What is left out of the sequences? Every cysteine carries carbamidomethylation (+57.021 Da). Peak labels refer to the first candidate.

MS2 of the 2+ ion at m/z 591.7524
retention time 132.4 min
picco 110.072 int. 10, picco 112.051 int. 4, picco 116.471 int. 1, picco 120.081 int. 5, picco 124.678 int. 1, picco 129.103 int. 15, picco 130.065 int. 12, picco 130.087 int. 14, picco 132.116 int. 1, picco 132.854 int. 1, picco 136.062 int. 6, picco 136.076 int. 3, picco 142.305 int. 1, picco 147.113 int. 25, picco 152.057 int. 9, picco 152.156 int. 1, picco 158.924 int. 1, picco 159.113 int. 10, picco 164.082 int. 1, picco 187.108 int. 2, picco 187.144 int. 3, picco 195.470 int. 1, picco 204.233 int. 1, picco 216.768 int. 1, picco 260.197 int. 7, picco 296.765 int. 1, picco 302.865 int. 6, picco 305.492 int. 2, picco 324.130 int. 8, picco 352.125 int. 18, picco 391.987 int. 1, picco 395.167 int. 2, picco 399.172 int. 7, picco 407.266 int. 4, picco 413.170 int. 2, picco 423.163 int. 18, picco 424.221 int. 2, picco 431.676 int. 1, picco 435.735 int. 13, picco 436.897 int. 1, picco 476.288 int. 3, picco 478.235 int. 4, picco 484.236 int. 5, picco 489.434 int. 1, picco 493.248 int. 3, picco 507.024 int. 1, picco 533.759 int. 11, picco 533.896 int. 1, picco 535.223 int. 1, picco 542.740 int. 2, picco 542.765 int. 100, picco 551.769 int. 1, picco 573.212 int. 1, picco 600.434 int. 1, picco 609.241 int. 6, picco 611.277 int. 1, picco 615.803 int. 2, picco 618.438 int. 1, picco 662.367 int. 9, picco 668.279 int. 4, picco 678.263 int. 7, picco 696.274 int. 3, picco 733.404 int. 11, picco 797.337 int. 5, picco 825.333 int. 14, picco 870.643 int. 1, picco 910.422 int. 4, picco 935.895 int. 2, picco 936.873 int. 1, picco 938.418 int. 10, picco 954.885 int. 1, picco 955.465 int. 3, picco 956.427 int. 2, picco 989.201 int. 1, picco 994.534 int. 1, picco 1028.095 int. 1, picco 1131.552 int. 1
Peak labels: [(147.113, "y1 +K"), (260.197, "y2 +L"), (407.266, "y3 +F"), (352.125, "b3 +[Acetyl]-GDH"), (423.163, "b4 +A"), (609.241, "b5 +W"), (129.103, "y1-H2O"), (130.087, "y1-NH3"), (476.288, "y4-H3PO4"), (662.367, "y5-H3PO4"), (733.404, "y6-H3PO4"), (435.735, "y7-H3PO4++"), (493.248, "y8-H3PO4++"), (678.263, "b6-H3PO4"), (825.333, "b7-H3PO4"), (413.170, "b7-H3PO4++"), (938.418, "b8-H3PO4"), (324.130, "a3"), (395.167, "a4"), (542.765, "parent-H3PO4++"), (110.072, "imm H"), (120.081, "imm F")]
Suggested sequence: [Acetyl]-GDHAWS[Phospho]FLK
Posterior probability: 0.99
Mods: acetylation on the N-terminus and phosphorylation on S6
Monoisotopic mass: 1181.4907 Da
Share of listed intensity explained: 67%
Bond coverage: 6 of 8
Protein match: ADP/ATP translocase 1 (SLC25A4, P12235)
Protein positions: 2-10
Neutral mass: 1181.490 Da

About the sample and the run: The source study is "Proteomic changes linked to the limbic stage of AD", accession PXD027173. Species sampled: Homo sapiens. Sample details: material: brain tissue, entorhinal cortex; clinical group: Alzheimer's disease (Braak stage III-IV); extract: Fe(III)-IMAC phosphopeptide enrichment. enzyme=trypsin. MS instrument: Q Exactive HF | fragmentation: HCD.